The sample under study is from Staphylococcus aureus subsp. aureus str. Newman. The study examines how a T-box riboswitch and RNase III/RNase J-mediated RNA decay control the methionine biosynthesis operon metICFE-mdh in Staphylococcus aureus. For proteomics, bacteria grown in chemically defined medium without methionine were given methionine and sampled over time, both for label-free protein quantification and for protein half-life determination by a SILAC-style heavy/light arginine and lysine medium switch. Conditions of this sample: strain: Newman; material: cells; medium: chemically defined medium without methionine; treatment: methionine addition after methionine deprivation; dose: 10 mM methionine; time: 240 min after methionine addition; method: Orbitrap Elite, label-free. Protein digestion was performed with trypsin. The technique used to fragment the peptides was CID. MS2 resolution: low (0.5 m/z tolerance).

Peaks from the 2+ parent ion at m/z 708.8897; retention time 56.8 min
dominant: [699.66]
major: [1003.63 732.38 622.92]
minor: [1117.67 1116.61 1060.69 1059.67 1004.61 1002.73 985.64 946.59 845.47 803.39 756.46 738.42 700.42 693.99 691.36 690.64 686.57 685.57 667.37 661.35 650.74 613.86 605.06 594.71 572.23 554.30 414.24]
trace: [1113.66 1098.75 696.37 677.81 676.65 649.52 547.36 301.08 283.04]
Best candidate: ATQLGTIANE[Carbamidomethyl]TIK (confidence 0.60); ATQLGTIANETIK[Carbamidomethyl] (confidence 0.15)
Measured neutral mass: 1415.765 Da
Fragment assignments (first sequence): b3-H2O (283.04), b3 (301.08), b4 (414.24), y4 (547.36), b6-H2O (554.30), b6 (572.23), y11-H2O²⁺ (613.86), y11²⁺ (622.92), y5 (661.35), b7-H2O (667.37), prec-H2O²⁺ (699.66), y6 (732.38), b8-H2O (738.42), b8 (756.46), y7 (845.47), y8 (946.59), y9 (1003.63), y9+i (1004.61), y10-H2O (1098.75), y10 (1116.61), y10+i (1117.67)